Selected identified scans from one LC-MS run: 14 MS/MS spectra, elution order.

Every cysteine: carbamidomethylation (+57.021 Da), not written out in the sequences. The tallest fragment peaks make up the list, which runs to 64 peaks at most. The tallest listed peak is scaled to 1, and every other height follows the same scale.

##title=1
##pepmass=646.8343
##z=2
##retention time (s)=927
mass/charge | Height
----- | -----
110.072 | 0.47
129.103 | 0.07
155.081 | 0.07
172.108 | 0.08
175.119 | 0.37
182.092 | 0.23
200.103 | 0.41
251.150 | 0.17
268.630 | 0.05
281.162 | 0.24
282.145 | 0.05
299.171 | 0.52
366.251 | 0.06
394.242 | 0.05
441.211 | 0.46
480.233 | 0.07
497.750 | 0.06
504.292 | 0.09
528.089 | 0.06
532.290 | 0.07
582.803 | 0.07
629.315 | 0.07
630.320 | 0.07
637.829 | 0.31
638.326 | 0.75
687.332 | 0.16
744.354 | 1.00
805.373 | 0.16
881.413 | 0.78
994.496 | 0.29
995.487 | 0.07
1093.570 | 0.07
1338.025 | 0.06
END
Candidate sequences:
1. QAVLHGGGFNHR (prob. 0.99)
Modified residues: none; Elemental formula: C56H85N21O15; Cleavages seen: 7 of 11; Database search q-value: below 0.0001; Species: Paracoccus denitrificans; Measured neutral mass: 1291.654 Da
Assignments: imm H (110.072), a2 (172.108), y1 (175.119), b2-H2O (182.092), b2 (200.103), int LH (251.150), b3-H2O (281.162), b3-NH3 (282.145), b3 (299.171), b4-H2O (394.242), y8++ (441.211), y9++ (497.750), b5-NH3 (532.290), y11++ (582.803), precursor-H2O++ (637.829), precursor-NH3++ (638.326), y6 (687.332), y7 (744.354), y8 (881.413), y9 (994.496), y10 (1093.570)

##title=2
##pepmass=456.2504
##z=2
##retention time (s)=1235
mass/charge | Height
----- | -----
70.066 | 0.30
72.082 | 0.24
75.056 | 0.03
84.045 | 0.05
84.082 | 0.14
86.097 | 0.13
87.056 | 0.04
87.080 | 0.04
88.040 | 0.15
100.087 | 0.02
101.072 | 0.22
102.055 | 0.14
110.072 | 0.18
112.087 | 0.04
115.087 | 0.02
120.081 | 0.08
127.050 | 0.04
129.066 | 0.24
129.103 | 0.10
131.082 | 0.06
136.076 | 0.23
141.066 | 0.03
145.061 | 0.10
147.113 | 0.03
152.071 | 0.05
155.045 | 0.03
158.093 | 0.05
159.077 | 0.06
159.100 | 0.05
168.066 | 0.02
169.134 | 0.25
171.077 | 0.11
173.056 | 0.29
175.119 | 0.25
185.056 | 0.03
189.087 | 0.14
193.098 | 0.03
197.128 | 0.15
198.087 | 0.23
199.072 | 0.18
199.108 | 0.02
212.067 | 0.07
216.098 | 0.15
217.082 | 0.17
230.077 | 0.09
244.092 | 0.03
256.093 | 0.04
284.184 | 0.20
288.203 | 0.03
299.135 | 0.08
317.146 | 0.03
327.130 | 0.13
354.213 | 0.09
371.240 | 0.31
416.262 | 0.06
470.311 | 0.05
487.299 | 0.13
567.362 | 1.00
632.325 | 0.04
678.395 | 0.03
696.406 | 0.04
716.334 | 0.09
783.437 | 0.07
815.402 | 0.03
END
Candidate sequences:
1. GASEPVPVR (prob. 0.99)
Modified residues: none; Elemental formula: C39H66N12O13; Cleavages seen: 6 of 8; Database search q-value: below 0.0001; Species: Paracoccus denitrificans; Measured neutral mass: 910.486 Da
Assignments: imm P (70.066), imm V (72.082), imm E-H2O (84.045), a2 (101.072), imm E (102.055), imm R-NH3 (112.087), b2 (129.066), int AS-CO (131.082), int AS-H2O (141.066), y1-NH3 (158.093), int AS (159.077), int PV-CO (169.134), y1 (175.119), int SE-CO (189.087), int PV (197.128), b3-H2O (198.087), int SE-H2O (199.072), b3 (216.098), int SE (217.082), y5++ (284.184), b4-H2O (327.130), y3-NH3 (354.213), y3 (371.240), y4 (470.311), y5 (567.362), y6-H2O (678.395), y6 (696.406), y7 (783.437)

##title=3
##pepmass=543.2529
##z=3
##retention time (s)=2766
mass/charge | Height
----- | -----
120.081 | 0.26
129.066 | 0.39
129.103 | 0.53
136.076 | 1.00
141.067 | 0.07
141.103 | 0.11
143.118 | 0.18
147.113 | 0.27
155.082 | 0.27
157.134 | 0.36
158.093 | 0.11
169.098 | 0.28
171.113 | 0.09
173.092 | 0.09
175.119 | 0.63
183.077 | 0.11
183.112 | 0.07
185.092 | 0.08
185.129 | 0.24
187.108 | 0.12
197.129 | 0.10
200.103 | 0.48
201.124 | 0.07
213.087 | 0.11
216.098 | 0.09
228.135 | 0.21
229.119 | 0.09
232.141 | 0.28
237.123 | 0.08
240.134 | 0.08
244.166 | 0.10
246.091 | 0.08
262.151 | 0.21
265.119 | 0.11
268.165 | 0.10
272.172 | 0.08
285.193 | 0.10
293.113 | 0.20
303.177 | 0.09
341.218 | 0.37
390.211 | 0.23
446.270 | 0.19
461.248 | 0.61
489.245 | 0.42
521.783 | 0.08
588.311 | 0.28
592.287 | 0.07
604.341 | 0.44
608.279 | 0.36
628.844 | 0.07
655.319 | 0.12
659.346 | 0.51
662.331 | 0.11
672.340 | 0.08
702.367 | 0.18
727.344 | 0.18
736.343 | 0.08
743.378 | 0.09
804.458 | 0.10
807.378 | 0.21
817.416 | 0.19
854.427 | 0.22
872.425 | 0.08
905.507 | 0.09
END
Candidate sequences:
1. AGAIDTYEAQM[Oxidation]AQSR (prob. 0.90)
Modified residues: oxidation on M11; Elemental formula: C66H106N20O26S; Cleavages seen: 9 of 14; Measured neutral mass: 1626.737 Da
Assignments: b2 (129.066), imm Y (136.076), y1-NH3 (158.093), y1 (175.119), b3 (200.103), y2 (262.151), y3 (390.211), y4 (461.248), y5 (608.279), y6-CH4SO (672.340), y6 (736.343), y7-CH4SO (743.378), y7 (807.378), y8-CH4SO (872.425)

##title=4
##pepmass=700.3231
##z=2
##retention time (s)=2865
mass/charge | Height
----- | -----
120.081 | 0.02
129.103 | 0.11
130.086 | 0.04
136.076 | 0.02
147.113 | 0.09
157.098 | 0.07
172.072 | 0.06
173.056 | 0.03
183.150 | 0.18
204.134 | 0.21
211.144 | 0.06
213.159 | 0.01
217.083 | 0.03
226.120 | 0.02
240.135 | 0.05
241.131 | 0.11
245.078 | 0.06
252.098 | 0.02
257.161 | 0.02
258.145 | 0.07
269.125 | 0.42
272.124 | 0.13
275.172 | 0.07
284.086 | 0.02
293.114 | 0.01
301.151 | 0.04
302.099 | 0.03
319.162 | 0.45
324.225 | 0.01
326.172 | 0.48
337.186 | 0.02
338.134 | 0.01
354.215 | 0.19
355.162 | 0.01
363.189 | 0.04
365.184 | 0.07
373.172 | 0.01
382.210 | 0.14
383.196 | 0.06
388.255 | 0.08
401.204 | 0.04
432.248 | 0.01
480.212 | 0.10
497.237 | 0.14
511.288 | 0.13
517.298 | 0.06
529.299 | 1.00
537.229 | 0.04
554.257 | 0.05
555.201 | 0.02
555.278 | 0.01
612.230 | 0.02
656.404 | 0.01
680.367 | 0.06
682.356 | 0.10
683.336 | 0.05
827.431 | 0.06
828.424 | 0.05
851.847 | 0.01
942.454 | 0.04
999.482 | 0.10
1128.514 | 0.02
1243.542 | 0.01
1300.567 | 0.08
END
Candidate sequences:
1. VGDEGDFYEIQK (prob. 0.99)
Modified residues: none; Elemental formula: C62H90N14O23; Cleavages seen: 11 of 11; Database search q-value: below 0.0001; Species: Paracoccus denitrificans; Measured neutral mass: 1398.632 Da
Assignments: imm F (120.081), a2 (129.103), y1-NH3 (130.086), imm Y (136.076), y1 (147.113), b2 (157.098), y2-H2O (257.161), y2-NH3 (258.145), b3 (272.124), y2 (275.172), y3 (388.255), y4 (517.298), b6-H2O (555.201), y5 (680.367), y6 (827.431), y7 (942.454), y8 (999.482), y9 (1128.514), y10 (1243.542), y11 (1300.567)

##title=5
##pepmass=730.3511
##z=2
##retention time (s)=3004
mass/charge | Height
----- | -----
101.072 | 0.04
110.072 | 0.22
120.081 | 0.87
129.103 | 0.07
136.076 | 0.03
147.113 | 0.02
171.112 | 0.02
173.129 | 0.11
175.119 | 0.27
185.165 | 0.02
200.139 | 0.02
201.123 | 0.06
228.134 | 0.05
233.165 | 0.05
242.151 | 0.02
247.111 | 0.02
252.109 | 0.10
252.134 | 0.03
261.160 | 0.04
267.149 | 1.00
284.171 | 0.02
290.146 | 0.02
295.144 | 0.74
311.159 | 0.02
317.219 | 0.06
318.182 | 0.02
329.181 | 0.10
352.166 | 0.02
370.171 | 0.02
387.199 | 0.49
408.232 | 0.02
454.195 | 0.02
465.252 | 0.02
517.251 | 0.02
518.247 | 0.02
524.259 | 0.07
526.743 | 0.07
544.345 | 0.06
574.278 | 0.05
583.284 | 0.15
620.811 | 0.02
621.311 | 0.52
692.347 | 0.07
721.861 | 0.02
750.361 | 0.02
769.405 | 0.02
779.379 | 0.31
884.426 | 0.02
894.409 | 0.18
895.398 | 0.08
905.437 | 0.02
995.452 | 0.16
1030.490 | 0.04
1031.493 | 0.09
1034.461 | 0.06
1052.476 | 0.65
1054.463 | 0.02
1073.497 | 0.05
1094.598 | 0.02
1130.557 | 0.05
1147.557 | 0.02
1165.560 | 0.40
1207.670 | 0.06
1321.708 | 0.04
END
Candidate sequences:
1. FFLGTDSAPHPDR (prob. 0.99)
Modified residues: none; Elemental formula: C66H94N18O20; Cleavages seen: 11 of 12; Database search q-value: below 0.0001; Species: Paracoccus denitrificans; Measured neutral mass: 1458.688 Da
Assignments: imm H (110.072), imm F (120.081), int LG (171.112), y1 (175.119), int FL-CO (233.165), int FL (261.160), a2 (267.149), y2 (290.146), b2 (295.144), int FLG (318.182), y3-NH3 (370.171), y3 (387.199), b3 (408.232), b4 (465.252), y4 (524.259), y10++ (526.743), y11-H2O++ (574.278), y11++ (583.284), y5 (621.311), y6 (692.347), y7 (779.379), y8 (894.409), y9 (995.452), y10-H2O (1034.461), y10 (1052.476), b10 (1073.497), y11-H2O (1147.557), y11 (1165.560)

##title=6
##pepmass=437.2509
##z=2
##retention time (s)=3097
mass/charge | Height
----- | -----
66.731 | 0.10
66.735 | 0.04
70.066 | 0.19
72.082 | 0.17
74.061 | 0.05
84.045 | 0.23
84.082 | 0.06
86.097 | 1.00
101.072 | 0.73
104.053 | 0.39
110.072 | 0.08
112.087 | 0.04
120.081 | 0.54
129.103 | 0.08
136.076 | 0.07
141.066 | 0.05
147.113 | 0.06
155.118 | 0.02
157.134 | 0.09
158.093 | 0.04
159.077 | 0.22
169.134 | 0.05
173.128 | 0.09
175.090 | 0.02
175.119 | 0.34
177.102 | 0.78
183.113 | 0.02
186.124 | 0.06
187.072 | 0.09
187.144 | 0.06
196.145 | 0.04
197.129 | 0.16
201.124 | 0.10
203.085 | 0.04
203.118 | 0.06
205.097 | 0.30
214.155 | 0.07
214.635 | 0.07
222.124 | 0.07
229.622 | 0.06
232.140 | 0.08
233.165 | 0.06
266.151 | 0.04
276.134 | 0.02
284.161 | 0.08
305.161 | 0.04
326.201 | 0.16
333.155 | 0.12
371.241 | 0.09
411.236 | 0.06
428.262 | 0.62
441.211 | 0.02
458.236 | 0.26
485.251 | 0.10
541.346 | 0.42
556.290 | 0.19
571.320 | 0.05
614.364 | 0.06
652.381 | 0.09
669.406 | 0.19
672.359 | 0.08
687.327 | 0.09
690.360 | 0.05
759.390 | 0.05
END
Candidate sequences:
1. GFQIGPVR (prob. 0.99)
Modified residues: none; Elemental formula: C40H64N12O10; Cleavages seen: 5 of 7; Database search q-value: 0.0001; Species: Paracoccus denitrificans; Measured neutral mass: 872.487 Da
Assignments: imm P (70.066), imm V (72.082), imm Q-NH3 (84.045), imm L/I (86.097), imm Q (101.072), imm R-NH3 (112.087), imm F (120.081), y1-NH3 (158.093), int PV-CO (169.134), y1 (175.119), a2 (177.102), int PV (197.129), b2 (205.097), y4++ (214.635), int FQ (276.134), a3 (305.161), b3 (333.155), y3 (371.241), y4-NH3 (411.236), y4 (428.262), b5-H2O (485.251), y5 (541.346), y6-NH3 (652.381), y6 (669.406)

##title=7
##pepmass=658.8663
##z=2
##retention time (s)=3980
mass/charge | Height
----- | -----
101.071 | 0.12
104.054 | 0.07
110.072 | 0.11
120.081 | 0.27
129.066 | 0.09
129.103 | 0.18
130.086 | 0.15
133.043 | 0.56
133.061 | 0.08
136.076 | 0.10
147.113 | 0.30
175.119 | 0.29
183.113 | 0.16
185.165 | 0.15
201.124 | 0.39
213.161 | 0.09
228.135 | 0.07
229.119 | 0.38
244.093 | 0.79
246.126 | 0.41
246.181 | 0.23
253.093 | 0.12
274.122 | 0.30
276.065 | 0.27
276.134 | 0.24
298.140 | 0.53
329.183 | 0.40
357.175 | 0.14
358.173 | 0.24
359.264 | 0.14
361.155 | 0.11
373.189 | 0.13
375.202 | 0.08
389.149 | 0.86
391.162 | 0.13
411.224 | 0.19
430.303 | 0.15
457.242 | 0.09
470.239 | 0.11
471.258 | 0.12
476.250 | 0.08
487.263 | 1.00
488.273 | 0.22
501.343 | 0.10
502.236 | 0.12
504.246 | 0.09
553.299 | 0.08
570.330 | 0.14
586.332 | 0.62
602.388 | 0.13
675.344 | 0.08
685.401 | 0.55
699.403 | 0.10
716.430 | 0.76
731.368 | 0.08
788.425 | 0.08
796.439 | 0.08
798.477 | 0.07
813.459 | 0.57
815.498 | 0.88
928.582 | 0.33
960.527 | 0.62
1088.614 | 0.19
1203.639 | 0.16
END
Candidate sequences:
1. IDCLVNTAAIVK (prob. 0.99)
Modified residues: only the fixed ones; Elemental formula: C57H101N15O18S; Cleavages seen: 11 of 11; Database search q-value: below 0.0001; Species: Paracoccus denitrificans; Measured neutral mass: 1315.718 Da
Assignments: y1-H2O (129.103), y1-NH3 (130.086), imm C(cam) (133.043), y1 (147.113), a2 (201.124), b2 (229.119), y2 (246.181), int NTAA (358.173), y3 (359.264), a3 (361.155), int CLV (373.189), b3 (389.149), y4 (430.303), y5 (501.343), b4 (502.236), y6 (602.388), y7-NH3 (699.403), y7 (716.430), y8-NH3 (798.477), y8 (815.498), y9 (928.582), y10 (1088.614), y11 (1203.639)
Probable co-eluting peptide: AGDIFQVVPSQR, charge 2, m/z 658.85; its peaks: b2 (129.066), y1 (175.119), b3 (244.093), b4 (357.175), y4 (487.263), b5 (504.246), y5 (586.332), y6 (685.401), b7 (731.368), y7 (813.459), y8 (960.527)

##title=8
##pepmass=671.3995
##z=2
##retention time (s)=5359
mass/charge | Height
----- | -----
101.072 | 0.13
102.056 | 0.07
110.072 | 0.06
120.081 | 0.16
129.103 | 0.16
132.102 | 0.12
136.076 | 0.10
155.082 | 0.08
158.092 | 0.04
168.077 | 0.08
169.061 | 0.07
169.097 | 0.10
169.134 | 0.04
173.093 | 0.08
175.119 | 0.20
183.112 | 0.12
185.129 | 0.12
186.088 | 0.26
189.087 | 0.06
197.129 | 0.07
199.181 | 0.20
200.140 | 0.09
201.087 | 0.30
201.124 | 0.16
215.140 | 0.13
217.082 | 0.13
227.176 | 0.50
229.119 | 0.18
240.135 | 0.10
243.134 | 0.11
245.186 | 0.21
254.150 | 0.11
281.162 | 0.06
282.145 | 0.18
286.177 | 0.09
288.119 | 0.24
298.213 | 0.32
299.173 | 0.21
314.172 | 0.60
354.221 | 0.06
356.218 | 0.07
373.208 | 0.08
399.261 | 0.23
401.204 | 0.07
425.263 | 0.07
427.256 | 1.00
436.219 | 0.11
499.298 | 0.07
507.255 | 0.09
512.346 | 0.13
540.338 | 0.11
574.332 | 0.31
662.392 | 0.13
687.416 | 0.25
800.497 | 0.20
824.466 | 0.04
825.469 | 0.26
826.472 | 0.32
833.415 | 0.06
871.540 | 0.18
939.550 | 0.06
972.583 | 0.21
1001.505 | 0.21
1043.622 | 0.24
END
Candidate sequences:
1. QGIATALIGTLQR (prob. 0.99)
Modified residues: none; Elemental formula: C58H104N18O18; Cleavages seen: 8 of 12; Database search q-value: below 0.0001; Species: Paracoccus denitrificans; Measured neutral mass: 1340.784 Da
Assignments: a1 (101.072), a2 (158.092), b2-H2O (168.077), b2-NH3 (169.061), y1 (175.119), b2 (186.088), b3-H2O (281.162), b3-NH3 (282.145), int IAT (286.177), int ALI (298.213), b3 (299.173), int TALI (399.261), y4-H2O (499.298), y5 (574.332), precursor-H2O++ (662.392), y6 (687.416), y7 (800.497), y8 (871.540), y9 (972.583), y10 (1043.622)

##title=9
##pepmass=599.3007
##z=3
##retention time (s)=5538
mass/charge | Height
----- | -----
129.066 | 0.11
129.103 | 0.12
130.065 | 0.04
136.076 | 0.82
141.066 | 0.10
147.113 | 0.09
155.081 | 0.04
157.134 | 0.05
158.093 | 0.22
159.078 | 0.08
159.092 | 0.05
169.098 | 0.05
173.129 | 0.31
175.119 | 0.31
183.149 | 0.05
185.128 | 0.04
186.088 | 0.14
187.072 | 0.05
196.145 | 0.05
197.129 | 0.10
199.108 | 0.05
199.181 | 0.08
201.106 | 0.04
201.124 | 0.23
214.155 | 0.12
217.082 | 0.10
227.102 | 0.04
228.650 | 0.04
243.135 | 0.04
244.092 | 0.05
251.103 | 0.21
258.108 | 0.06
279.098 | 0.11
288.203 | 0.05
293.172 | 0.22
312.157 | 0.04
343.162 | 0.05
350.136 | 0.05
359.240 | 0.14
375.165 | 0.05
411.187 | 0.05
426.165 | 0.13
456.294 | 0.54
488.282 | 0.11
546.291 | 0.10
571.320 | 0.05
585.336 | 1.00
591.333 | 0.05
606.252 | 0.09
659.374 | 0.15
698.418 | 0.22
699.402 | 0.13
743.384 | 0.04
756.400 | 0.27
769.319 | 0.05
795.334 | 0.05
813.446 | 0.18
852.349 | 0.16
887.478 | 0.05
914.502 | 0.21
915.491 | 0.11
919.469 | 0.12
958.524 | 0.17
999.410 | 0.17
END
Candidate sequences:
1. NAAGEYYLTDIPELAR (prob. 0.99)
Modified residues: none; Elemental formula: C80H122N20O27; Cleavages seen: 10 of 15; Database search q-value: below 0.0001; Species: Paracoccus denitrificans; Measured neutral mass: 1794.880 Da
Assignments: int AG (129.066), imm Y (136.076), int LA-CO (157.134), a2 (158.093), int GE-CO (159.078), y1 (175.119), int LA (185.128), b2 (186.088), int GE (187.072), int PE-CO (199.108), int TD (217.082), int PE (227.102), int EL (243.135), int AGE (258.108), y5++ (293.172), int GEY (350.136), y3 (359.240), b5-NH3 (426.165), y4 (488.282), y5 (585.336), b6 (606.252), y6 (698.418), b7 (769.319), y7 (813.446), y8 (914.502)

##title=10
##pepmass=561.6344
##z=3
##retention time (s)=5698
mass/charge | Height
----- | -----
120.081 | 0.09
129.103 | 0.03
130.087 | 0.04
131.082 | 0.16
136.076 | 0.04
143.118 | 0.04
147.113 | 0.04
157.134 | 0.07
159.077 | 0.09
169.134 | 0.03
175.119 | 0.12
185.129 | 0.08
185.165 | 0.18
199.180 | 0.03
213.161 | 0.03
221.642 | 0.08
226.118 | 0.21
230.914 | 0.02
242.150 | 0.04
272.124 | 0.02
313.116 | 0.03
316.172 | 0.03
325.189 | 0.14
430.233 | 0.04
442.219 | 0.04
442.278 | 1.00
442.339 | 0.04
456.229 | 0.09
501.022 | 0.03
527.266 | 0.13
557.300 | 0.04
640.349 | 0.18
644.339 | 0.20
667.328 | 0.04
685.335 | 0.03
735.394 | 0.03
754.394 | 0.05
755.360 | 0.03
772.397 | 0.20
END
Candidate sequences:
1. SAPQVMALLQSDPGLR (prob. 0.90)
Modified residues: none; Elemental formula: C72H123N21O23S; Cleavages seen: 7 of 15; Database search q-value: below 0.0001; Species: Paracoccus denitrificans; Measured neutral mass: 1681.881 Da
Assignments: a2 (131.082), int AL-CO (157.134), b2 (159.077), y1 (175.119), int AL (185.129), y4++ (221.642), int PQ (226.118), int LQ (242.150), int MAL (316.172), int PQV (325.189), y4 (442.278), int PQVM (456.229), int PQVMA (527.266), y5 (557.300), int PQVMAL (640.349), y6 (644.339), b7-H2O (667.328), b7 (685.335), y7 (772.397)

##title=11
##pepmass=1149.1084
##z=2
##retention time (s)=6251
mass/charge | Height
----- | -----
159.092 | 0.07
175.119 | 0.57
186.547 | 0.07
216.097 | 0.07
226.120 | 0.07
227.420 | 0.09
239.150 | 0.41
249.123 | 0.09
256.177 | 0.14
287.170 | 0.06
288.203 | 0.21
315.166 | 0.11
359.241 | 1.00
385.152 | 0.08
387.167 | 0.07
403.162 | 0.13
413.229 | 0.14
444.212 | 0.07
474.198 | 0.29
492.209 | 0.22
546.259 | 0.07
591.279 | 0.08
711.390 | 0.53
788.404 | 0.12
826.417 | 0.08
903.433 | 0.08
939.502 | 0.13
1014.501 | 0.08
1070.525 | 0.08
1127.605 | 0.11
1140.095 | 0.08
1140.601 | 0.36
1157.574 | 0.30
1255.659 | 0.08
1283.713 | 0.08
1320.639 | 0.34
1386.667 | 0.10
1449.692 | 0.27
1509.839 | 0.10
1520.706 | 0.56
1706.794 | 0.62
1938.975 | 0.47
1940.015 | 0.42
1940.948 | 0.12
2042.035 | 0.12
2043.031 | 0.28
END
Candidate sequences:
1. VRPSSVLTAMGIAPEWAGDAIR (prob. 0.90)
Modified residues: none; Elemental formula: C101H165N29O30S; Cleavages seen: 6 of 21; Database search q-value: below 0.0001; Species: Paracoccus denitrificans; Measured neutral mass: 2296.202 Da
Assignments: imm W (159.092), y1 (175.119), b2-NH3 (239.150), b2 (256.177), y2 (288.203), y3 (359.241), int EWA (387.167), y7 (788.404), y9 (1014.501), precursor-H2O++ (1140.095), precursor-NH3++ (1140.601), b13 (1283.713), b19 (1938.975), y20 (2042.035), y20 13C (2043.031)
Probable co-eluting peptide: EFSGAVWAEYSMLDGQLTHR, charge 2, m/z 1149.03; its peaks: y3 (413.229), b5 (492.209), b6 (591.279), y6 (711.390), y7 (826.417), y8 (939.502), y10 (1157.574), y11 (1320.639), y13 (1520.706), y14 (1706.794)

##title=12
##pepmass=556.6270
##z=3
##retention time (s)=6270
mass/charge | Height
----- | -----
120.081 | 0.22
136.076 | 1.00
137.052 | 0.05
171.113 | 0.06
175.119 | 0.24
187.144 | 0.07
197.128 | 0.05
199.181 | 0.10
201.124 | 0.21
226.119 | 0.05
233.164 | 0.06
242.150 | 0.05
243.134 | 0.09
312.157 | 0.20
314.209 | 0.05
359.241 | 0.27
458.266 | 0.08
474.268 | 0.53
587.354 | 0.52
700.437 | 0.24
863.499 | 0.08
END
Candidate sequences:
1. SDLQTPYYLIDLAR (prob. 0.90)
Modified residues: none; Elemental formula: C76H118N18O24; Cleavages seen: 6 of 13; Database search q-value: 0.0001; Species: Paracoccus denitrificans; Measured neutral mass: 1666.859 Da
Assignments: imm Y (136.076), y1 (175.119), int LQ (242.150), y3 (359.241), y4 (474.268), y5 (587.354), y6 (700.437), y7 (863.499)

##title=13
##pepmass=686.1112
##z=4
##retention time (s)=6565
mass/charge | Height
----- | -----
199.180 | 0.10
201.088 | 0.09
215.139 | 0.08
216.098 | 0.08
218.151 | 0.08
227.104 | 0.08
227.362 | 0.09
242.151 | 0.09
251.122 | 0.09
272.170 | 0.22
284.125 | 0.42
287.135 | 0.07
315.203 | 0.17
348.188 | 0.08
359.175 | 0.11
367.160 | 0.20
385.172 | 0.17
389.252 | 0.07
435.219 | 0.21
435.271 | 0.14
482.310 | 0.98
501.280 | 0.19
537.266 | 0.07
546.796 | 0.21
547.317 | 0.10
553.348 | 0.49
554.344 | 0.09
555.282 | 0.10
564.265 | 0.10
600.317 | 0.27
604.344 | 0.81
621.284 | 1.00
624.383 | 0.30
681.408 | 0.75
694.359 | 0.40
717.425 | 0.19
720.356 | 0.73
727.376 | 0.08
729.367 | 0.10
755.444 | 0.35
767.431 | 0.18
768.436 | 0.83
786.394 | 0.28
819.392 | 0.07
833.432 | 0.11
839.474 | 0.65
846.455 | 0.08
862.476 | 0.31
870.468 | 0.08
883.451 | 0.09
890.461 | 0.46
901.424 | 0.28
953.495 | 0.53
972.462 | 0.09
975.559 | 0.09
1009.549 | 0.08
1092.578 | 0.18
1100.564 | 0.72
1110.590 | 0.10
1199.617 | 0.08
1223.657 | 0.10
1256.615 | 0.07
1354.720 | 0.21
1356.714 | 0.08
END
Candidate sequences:
1. LLHAVGGVDFTLMPGETLGIVGESGSGK (prob. 0.90)
Modified residues: none; Elemental formula: C121H197N31O39S; Cleavages seen: 12 of 27; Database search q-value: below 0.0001; Species: Paracoccus denitrificans; Measured neutral mass: 2740.416 Da
Assignments: a2 (199.180), int PGE (284.125), y4 (348.188), int PGET (385.172), y5 (435.219), b4 (435.271), b11-H2O++ (546.796), y6 (564.265), y7 (621.284), y15++ (694.359), y8 (720.356), y9 (833.432), b9 (862.476), y10 (890.461), b10 (1009.549), b11-H2O (1092.578), b11 (1110.590), b13 (1354.720)

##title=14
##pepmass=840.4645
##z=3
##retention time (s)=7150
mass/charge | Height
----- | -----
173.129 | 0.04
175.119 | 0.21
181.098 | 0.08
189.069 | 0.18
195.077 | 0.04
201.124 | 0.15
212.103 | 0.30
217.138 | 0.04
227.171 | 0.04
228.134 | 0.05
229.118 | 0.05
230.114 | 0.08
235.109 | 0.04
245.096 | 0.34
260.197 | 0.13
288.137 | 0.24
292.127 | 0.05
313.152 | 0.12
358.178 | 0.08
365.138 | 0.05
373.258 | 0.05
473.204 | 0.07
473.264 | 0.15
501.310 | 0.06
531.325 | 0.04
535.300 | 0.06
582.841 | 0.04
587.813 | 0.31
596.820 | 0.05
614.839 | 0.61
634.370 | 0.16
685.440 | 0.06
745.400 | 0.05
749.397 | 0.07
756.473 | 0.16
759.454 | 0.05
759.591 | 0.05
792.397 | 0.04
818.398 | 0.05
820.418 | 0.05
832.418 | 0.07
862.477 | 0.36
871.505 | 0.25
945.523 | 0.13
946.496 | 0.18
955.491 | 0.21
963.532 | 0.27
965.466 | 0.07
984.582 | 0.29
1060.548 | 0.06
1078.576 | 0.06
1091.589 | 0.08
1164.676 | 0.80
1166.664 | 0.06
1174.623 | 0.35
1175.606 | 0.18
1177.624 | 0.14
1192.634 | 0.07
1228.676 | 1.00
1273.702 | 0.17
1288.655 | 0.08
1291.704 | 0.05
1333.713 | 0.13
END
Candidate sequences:
1. NGIHIVDLTQTVPM[Oxidation]LDAALQVVR (prob. 0.90)
Modified residues: oxidation on M14; Elemental formula: C110H187N31O34S; Cleavages seen: 15 of 22; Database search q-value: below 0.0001; Species: Paracoccus denitrificans; Measured neutral mass: 2518.372 Da
Assignments: int TV-CO (173.129), y1 (175.119), int TV (201.124), int TQ-H2O (212.103), int QV (228.134), int DL (229.118), int TQ (230.114), int PM[Oxidation] (245.096), int PM[Oxidation]L (358.178), y3 (373.258), int PM[Oxidation]LD (473.204), b9-H2O++ (473.264), y4 (501.310), b5 (535.300), y11-CH4SO++ (582.841), b11-H2O++ (587.813), b11++ (596.820), y11++ (614.839), b6 (634.370), y6 (685.440), b7 (749.397), y7 (756.473), b8 (862.477), y8 (871.505), b9-H2O (945.523), b9-NH3 (946.496), b9 (963.532), y9 (984.582), b10 (1091.589), y11-CH4SO (1164.676), b11-H2O (1174.623), b11-NH3 (1175.606), b11 (1192.634), y11 (1228.676), b12-H2O (1273.702), b12 (1291.704)

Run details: Material from Paracoccus denitrificans PD1222 was analysed. Experimental condition: strain: PD1222; material: cells; time: mid-exponential phase; extract: SDS lysate, tryptic peptides (SP3). Digested with trypsin. Acquired on Q Exactive.